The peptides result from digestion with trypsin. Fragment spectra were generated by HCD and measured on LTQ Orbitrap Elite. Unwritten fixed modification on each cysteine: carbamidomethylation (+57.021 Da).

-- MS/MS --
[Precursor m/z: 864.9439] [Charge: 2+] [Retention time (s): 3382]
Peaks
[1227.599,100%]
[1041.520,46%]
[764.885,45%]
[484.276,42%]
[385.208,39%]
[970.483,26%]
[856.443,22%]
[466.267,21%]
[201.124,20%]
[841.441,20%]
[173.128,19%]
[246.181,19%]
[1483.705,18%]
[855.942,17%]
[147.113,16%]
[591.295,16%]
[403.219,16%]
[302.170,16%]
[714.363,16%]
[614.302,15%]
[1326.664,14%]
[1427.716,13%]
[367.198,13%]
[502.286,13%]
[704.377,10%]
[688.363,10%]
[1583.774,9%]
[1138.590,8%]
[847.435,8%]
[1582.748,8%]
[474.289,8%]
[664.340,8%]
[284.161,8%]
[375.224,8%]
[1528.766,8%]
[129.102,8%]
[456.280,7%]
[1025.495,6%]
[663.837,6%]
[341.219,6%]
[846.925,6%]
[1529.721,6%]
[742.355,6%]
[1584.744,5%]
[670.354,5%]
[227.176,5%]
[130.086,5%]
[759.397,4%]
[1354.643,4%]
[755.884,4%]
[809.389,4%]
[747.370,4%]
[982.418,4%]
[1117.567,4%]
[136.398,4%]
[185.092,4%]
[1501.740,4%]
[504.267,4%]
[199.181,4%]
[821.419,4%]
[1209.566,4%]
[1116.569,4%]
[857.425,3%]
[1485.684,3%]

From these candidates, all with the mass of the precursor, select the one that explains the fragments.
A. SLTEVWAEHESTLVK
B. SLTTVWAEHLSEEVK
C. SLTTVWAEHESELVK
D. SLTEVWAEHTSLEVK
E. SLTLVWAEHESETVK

B fits best. Count the b and y ions that match: 12 for A, 29 for B, 25 for C, 14 for D and 12 for E.

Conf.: confident
Assigned peaks: 129.102 [y1-18], 130.086 [y1-17], 147.113 [y1], 173.128 [a2], 201.124 [b2], 246.181 [y2], 284.161 [b3-18], 302.170 [b3], 375.224 [y3], 385.208 [b4-18], 403.219 [b4], 474.289 [a5], 484.276 [b5-18], 502.286 [b5], 504.267 [y4], 591.295 [y5], 614.302 [y10^2+], 663.837 [y11^2+], 664.340 [y11^2+ M+1], 670.354 [b6-18], 688.363 [b6], 704.377 [y6], 714.363 [y12^2+], 742.355 [b13^2+], 755.884 [y13-18^2+], 759.397 [b7], 764.885 [y13^2+], 821.419 [y14^2+], 841.441 [y7], 855.942 [p-18^2+], 856.443 [p-18^2+ M+1], 970.483 [y8], 1025.495 [b9], 1041.520 [y9], 1138.590 [b10], 1227.599 [y10], 1326.664 [y11], 1354.643 [b12], 1427.716 [y12], 1483.705 [b13], 1528.766 [y13]